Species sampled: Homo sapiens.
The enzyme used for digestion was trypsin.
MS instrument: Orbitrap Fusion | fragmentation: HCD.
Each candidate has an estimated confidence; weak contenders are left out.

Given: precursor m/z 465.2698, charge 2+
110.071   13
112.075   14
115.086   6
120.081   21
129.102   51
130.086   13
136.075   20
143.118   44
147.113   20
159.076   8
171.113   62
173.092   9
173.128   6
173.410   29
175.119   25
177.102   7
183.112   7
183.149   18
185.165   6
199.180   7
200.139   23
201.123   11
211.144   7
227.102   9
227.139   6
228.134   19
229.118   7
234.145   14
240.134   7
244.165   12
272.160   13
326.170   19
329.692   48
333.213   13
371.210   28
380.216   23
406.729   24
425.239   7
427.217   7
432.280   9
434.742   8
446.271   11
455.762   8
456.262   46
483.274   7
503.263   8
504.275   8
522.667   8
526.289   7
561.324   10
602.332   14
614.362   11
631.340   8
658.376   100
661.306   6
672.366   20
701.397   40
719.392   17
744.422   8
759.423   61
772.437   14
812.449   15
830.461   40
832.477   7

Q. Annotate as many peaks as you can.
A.
| m/z | ion |
|---|---|
| 147.113 | y1+ |
| 234.145 | y2+ |
| 333.213 | y3+ |
| 432.280 | y4+ |
| 561.324 | y5+ |
| 658.376 | y6+ |
| 329.692 | y6++ |
| 759.423 | y7+ |
| 380.216 | y7++ |
| 830.461 | y8+ |
| 171.113 | b2+ |
| 272.160 | b3+ |
| 129.102 | y1-H2O+ |
| 130.086 | y1-NH3+ |
| 371.210 | y7-H2O++ |
| 812.449 | y8-H2O+ |
| 406.729 | y8-H2O++ |
| 143.118 | a2+ |
| 244.165 | a3+ |
| 456.262 | p-H2O++ |
| 173.092 | int AT |
| 201.123 | int EV-CO |
| 227.102 | int PE |
| 229.118 | int EV |
| 326.170 | int PEV |
| 425.239 | int PEVV |
| 427.217 | int TPEV |

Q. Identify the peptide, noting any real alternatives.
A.
1. VATPEVVSK	99%

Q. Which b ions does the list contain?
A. b2 and b3.

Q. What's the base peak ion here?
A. m/z: 658.376 | Ion: y6+ | Description: the last 6 residues (PEVVSK), charge 1+

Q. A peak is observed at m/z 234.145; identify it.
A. The ion y2+ accounts for m/z 234.145: the last 2 residues (SK), charge 1+.